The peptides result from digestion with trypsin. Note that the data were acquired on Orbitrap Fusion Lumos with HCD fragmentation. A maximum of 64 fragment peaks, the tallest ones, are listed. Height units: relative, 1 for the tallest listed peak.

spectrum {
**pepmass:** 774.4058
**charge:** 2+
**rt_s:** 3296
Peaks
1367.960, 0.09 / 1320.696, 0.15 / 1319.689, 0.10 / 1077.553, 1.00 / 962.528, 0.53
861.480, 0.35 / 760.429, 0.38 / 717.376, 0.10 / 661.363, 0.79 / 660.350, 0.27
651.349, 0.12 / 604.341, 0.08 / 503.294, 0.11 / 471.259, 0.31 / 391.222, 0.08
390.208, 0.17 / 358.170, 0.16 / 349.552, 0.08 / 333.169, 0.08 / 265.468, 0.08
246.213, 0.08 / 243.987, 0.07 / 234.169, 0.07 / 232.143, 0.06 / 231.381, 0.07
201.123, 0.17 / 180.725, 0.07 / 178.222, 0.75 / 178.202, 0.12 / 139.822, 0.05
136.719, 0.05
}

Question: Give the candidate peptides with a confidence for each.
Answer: DIK(+114.04)DTTVGTLSQR [very high, 99%]

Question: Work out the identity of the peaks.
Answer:
ion	m/z
y10	1077.553
y6	661.363
y9	962.528
y7	760.429
y8	861.480
b3	471.259
y11^2	660.350
a2	201.123
y3	390.208
internal K(+114.04)D	358.170
y11 M+1	1320.696
y11-18^2	651.349
y4	503.294
y11	1319.689
y5	604.341

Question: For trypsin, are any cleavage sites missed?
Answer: None present.